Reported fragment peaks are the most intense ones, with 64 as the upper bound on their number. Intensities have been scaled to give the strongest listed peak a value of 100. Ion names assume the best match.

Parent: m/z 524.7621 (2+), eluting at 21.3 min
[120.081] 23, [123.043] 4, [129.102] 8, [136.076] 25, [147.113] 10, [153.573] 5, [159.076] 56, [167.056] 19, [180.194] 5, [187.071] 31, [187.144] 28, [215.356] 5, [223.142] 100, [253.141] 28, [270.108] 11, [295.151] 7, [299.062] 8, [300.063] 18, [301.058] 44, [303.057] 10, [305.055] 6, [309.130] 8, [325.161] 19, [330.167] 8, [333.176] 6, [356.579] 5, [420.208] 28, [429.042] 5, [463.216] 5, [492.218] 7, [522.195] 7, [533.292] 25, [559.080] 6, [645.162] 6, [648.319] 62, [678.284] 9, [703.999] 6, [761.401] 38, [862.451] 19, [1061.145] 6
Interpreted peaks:
147.113: y1 +K
333.176: y3 +GE
420.208: y4 +S
533.292: y5 +I
648.319: y6 +D
761.401: y7 +L
862.451: y8 +T
187.071: b2 +DA
129.102: y1-H2O
270.108: b3-H2O
159.076: a2
330.167: internal TLD
Match: DATLDISGEK
Posterior probability: 0.99
Chemical formula: C43H73N11O19
Error: +1.2 ppm
Share of listed intensity explained: 42%
Cleavages seen: 7 of 9
From protein: Hydrolase (CD630_14360, Q18BV8)
Protein positions: 151-160
Measured neutral mass: 1047.510 Da
Order not shown by the fragments: D1-A2, G8-E9

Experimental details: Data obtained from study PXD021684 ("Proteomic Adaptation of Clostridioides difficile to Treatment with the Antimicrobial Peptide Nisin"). The sample was sourced from Clostridioides difficile 630. Conditions of this sample: strain: 630Δerm; genotype: wild type; material: cells; medium: brain heart infusion; treatment: none (control, before nisin); time: 0 min; extract: membrane fraction; method: Q Exactive, top10 DDA. Proteins were digested with trypsin. Ion dissociation was performed by HCD.